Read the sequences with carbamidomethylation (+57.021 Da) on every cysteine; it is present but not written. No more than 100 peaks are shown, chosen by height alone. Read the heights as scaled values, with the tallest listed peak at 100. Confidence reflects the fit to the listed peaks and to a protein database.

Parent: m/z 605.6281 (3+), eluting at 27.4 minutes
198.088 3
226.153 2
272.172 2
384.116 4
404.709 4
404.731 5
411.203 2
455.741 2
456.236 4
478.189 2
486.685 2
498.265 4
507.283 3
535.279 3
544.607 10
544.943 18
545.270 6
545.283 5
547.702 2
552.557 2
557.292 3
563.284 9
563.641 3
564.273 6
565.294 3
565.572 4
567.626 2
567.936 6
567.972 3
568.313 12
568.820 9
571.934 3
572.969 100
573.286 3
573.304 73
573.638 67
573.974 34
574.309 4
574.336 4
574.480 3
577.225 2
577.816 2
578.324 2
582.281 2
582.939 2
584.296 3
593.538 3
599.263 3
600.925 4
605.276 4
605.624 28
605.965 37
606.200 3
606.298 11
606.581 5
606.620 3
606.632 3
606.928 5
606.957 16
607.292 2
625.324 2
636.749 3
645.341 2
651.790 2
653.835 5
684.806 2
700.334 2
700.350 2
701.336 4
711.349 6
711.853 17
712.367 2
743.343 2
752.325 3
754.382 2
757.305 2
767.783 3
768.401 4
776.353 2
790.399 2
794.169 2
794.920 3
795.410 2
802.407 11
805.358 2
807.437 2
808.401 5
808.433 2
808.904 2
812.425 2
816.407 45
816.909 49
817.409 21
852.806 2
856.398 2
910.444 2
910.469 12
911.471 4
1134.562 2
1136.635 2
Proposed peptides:
1. LS[+79.9663]LDGNPKPIHGTTER 0.99
Modified residues: phosphorylation on S2 | Theoretical neutral mass: 1813.8724 Da | Explained intensity: 55% | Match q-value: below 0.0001 | Source protein: SPATS2-like protein (SPATS2L, Q9NUQ6) | Location: 158-173 | Protein's organism: Homo sapiens | Measured neutral mass: 1813.862 Da | Stretches of unproven order: S2-L3, P7-K8, P9-I10, G12-R16
Explained peaks: y8²⁺ (455.74), y5-H2O (545.27), y5 (563.28), y15³⁺ (567.94), y10²⁺ (568.31), y10²⁺ isotope (568.82), precursor-H3PO4³⁺ (572.97), precursor-H3PO4³⁺ isotope (573.30), precursor-H3PO4³⁺ 2nd isotope (573.64), precursor-H3PO4³⁺ 3rd isotope (573.97), b11-H3PO4²⁺ (577.82), b6-H3PO4 (582.28), precursor³⁺ (605.62), precursor³⁺ isotope (605.97), precursor³⁺ 2nd isotope (606.30), precursor³⁺ 3rd isotope (606.63), y11²⁺ (625.32), y12-NH3²⁺ (645.34), y12²⁺ (653.84), y6 (700.33), y13²⁺ (711.35), y7-H2O (795.41), y15-H3PO4²⁺ (802.41), b8-H3PO4 (807.44), y8 (910.47), y8 isotope (911.47)

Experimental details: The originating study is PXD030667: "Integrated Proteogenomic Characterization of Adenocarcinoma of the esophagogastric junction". Organism(s): Homo sapiens. Proteins were proteolysed with trypsin. The data come from autoflex.